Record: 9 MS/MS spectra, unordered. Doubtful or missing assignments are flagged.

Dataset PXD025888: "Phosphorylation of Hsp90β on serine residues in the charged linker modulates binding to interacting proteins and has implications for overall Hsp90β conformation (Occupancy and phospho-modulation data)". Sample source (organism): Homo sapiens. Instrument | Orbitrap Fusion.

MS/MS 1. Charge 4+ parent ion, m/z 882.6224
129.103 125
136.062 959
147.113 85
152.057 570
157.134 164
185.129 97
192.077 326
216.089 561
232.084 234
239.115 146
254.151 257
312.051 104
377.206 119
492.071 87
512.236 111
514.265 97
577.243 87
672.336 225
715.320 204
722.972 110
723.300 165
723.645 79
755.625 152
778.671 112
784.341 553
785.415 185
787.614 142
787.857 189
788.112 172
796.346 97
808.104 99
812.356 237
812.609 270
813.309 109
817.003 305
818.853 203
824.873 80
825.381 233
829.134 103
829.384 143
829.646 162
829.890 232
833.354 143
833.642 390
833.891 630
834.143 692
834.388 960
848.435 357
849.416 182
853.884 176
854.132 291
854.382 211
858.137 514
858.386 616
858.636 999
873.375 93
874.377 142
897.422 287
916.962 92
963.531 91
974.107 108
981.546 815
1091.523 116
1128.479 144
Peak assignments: none
Candidates: unknown

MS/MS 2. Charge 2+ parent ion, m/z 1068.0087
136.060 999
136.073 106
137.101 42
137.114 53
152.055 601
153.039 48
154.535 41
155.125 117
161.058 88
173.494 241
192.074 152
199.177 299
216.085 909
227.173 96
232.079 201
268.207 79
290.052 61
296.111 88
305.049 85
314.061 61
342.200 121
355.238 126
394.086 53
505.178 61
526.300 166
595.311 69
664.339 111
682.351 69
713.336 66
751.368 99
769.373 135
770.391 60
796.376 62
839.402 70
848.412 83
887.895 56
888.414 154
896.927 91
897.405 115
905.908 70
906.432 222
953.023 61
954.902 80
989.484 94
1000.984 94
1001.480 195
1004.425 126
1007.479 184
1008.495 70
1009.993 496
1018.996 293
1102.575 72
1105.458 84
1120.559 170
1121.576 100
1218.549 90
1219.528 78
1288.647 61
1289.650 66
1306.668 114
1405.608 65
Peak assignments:
y1: 155.13
y2: 268.21
y3: 355.24
y5: 526.30
y9: 1004.43
y10: 1105.46
y11: 1218.55
y18(2+): 897.41
y19(2+): 954.90
b2: 227.17
b3: 342.20
y1-H2O: 137.11
y6-H3PO4: 595.31
y7-H3PO4: 682.35
y8-H3PO4: 769.37
y9-H3PO4: 906.43
y10-H3PO4: 1007.48
y11-H3PO4: 1120.56
y13-H3PO4: 1306.67
y18-H3PO4(2+): 848.41
y19-H3PO4(2+): 905.91
b8-H2O: 713.34
a2: 199.18
precursor-H3PO4(2+): 1019.00
y10-H3PO4+i: 1008.50
y11-H3PO4+i: 1121.58
Candidates: {"LIDSSGSASVLTHSSS[+79.9663]GNSLK[+8.0142]": 0.75, "LIDSSGSASVLTHSS[+79.9663]SGNSLK[+8.0142]": 0.20, "LIDSSGSASVLTHS[+79.9663]SSGNSLK[+8.0142]": 0.05}
Positional isomers that this scan does not fully resolve.

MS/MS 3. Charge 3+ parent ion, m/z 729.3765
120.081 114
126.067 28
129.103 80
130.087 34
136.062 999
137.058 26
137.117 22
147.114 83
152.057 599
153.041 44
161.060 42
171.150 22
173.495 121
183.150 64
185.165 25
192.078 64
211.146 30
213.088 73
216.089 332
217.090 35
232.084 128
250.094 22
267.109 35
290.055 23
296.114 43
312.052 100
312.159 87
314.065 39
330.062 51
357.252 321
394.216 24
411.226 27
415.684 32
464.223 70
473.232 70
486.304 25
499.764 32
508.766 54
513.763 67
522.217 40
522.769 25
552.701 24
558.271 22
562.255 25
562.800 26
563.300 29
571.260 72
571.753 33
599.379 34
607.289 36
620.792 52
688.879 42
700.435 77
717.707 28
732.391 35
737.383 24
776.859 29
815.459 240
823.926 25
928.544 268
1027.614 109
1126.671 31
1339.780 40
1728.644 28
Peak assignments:
y1: 147.11
y3: 357.25
y4: 486.30
y5: 599.38
y6: 700.44
y7: 815.46
y8: 928.54
y9: 1027.61
y10: 1126.67
b8(2+): 473.23
y1-H2O: 129.10
y1-NH3: 130.09
b7-H2O(2+): 415.68
b8-H2O(2+): 464.22
b9-NH3(2+): 522.22
b10-H2O(2+): 571.26
b10-NH3(2+): 571.75
b11-H2O(2+): 620.79
int PDV: 312.16
int PDVV: 411.23
Candidates: {"QSSVKHT[+79.9663]PDVVLDTLEPLK": 0.60, "QSS[+79.9663]VKHTPDVVLDTLEPLK": 0.25, "QS[+79.9663]SVKHTPDVVLDTLEPLK": 0.15}
Positional isomers that this scan does not fully resolve.

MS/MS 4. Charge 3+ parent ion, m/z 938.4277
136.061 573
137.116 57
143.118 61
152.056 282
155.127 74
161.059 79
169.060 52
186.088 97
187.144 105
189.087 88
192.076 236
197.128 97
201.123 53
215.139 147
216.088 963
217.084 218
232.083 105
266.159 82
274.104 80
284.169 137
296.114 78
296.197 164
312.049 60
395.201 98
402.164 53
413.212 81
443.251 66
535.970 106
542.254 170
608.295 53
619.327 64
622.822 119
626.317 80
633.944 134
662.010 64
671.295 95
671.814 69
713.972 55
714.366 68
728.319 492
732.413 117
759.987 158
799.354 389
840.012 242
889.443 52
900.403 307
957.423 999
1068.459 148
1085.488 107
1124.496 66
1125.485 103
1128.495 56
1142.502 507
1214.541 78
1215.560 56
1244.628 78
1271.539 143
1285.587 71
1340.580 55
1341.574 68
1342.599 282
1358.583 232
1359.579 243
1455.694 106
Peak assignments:
y1: 155.13
y2: 284.17
y3: 413.21
y4: 542.25
y5: 671.30
y6: 728.32
y7: 799.35
y8: 900.40
y11: 1142.50
y12: 1271.54
y13: 1358.58
b2: 215.14
b4: 443.25
b10: 1214.54
b11: 1285.59
b12: 1342.60
b12(2+): 671.81
b13: 1455.69
y1-H2O: 137.12
y2-H2O: 266.16
y3-H2O: 395.20
y11-H2O: 1124.50
y11-NH3: 1125.49
y13-H2O: 1340.58
b2-H2O: 197.13
b3-H2O: 296.20
b6-H3PO4: 626.32
b12-H3PO4: 1244.63
b12-H3PO4(2+): 622.82
a2: 187.14
int GQ: 186.09
int SE-CO: 189.09
int TV: 201.12
int SE: 217.08
int SEG: 274.10
int SEGQ: 402.16
int PK[+8.0142]QEAG: 619.33
b10+i: 1215.56
y13-H2O+i: 1341.57
y13+i: 1359.58
Candidates: {"LTVENS[+79.9663]PK[+8.0142]QEAGISEGQGTAGEEEEK[+8.0142]": 0.99}

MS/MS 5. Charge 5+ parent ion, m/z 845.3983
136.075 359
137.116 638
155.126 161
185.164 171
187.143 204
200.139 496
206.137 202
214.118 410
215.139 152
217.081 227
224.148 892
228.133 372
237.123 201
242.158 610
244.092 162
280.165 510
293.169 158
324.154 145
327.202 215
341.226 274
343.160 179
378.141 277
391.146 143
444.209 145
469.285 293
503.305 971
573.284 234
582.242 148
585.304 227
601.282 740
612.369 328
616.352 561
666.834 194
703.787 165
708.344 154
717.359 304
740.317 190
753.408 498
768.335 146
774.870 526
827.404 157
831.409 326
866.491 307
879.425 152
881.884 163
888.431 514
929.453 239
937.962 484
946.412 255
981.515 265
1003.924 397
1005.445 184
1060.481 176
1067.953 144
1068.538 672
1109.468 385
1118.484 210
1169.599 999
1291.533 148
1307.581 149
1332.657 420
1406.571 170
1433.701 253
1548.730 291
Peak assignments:
y1: 155.13
y2: 242.16
y3: 341.23
y4: 469.29
y5: 616.35
y6: 753.41
y7: 866.49
y8: 981.52
y9: 1068.54
y10: 1169.60
y10(2+): 585.30
y11: 1332.66
y11(2+): 666.83
y12: 1433.70
y12(2+): 717.36
y13: 1548.73
y13(2+): 774.87
y14(2+): 831.41
y15(2+): 888.43
y16(2+): 937.96
b2: 224.15
b3: 391.15
b5: 601.28
b15(2+): 881.88
b16(2+): 946.41
b17(2+): 1003.92
b18(2+): 1067.95
b19(2+): 1118.48
y1-H2O: 137.12
y12-H2O(2+): 708.34
y15-H2O(2+): 879.43
y16-NH3(2+): 929.45
b2-H2O: 206.14
b3-H3PO4: 293.17
b5-H3PO4: 503.31
b19-H2O(2+): 1109.47
a5: 573.28
int TL-CO: 187.14
int NL-CO: 200.14
int VN: 214.12
int TL: 215.14
int DT: 217.08
int NL: 228.13
int DQ: 244.09
int PPE: 324.15
int LVN: 327.20
int NLD: 343.16
int S[+79.9663]PL: 378.14
int NLDT: 444.21
int PPEEE: 582.24
imm Y: 136.08
Candidates: {"SK[+8.0142]S[+79.9663]PLPPEEEAK[+8.0142]DEEEDQTLVNLDTYTSDLHFQVSK[+8.0142]": 0.90, "S[+79.9663]K[+8.0142]SPLPPEEEAK[+8.0142]DEEEDQTLVNLDTYTSDLHFQVSK[+8.0142]": 0.10}
Positional isomers that this scan does not fully resolve.

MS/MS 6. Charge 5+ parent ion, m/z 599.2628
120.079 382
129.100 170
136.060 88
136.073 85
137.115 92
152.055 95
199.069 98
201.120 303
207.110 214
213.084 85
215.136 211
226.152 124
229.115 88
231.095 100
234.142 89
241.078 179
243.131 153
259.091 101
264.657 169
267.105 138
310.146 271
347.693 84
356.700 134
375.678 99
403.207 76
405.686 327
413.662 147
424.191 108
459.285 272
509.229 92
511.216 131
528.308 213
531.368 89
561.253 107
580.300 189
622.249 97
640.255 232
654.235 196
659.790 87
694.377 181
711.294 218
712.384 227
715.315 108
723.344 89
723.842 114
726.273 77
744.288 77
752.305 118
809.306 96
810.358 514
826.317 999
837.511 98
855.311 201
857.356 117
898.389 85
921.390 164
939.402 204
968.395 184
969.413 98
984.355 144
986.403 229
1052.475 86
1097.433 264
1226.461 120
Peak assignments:
y2: 234.14
y4: 459.29
y7: 810.36
y7(2+): 405.69
y9: 1052.48
y11(2+): 659.79
y15(2+): 898.39
b3: 310.15
b4: 424.19
b5: 511.22
b6: 640.26
b7: 711.29
b8: 826.32
b8(2+): 413.66
b9: 939.40
y1-H2O: 129.10
y5-H3PO4: 528.31
y5-H3PO4(2+): 264.66
y7-H3PO4: 712.38
y7-H3PO4(2+): 356.70
y12-H2O(2+): 715.32
b6-H2O: 622.25
b8-NH3: 809.31
b9-H2O: 921.39
int DL-CO: 201.12
int LE-CO: 215.14
int PK: 226.15
int DL: 229.12
int EE-CO: 231.10
int EE-H2O: 241.08
int LE: 243.13
int EE: 259.09
int EH: 267.11
int EHEL: 509.23
imm F: 120.08
Candidates: {"TAHNSEADLEESFNEHELEPSS[+79.9663]PKSK": 0.95}

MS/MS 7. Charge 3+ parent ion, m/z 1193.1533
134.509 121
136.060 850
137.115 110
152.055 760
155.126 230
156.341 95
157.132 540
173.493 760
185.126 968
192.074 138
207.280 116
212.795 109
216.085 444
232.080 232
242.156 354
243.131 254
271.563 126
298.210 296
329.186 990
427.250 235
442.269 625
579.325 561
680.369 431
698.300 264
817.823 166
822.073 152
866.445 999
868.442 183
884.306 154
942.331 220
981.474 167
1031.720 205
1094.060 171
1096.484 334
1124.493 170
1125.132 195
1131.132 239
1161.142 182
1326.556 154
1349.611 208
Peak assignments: none
Candidates: no peptide assigned

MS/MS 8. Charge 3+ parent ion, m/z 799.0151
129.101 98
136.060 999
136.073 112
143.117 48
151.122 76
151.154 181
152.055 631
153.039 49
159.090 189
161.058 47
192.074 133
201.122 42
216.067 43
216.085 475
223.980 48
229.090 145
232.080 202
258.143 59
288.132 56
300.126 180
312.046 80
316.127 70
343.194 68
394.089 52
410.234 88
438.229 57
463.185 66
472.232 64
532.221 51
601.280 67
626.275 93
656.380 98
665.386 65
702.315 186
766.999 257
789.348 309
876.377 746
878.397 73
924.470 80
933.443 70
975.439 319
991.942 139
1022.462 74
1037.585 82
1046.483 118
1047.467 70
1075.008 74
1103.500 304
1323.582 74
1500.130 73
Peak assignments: none
Candidates: unidentified

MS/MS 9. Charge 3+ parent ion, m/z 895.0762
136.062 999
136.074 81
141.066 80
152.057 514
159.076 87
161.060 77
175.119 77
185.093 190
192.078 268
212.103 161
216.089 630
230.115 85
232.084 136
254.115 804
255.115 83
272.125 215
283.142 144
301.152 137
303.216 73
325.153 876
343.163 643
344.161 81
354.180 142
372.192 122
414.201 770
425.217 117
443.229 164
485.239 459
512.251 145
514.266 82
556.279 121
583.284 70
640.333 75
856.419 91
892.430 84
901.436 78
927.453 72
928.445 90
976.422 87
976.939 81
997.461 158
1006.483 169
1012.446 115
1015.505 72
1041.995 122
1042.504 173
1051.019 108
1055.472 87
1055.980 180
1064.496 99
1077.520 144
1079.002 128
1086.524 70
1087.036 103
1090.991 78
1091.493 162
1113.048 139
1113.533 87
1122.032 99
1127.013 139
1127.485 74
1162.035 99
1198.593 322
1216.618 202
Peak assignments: none
Candidates: no reliable match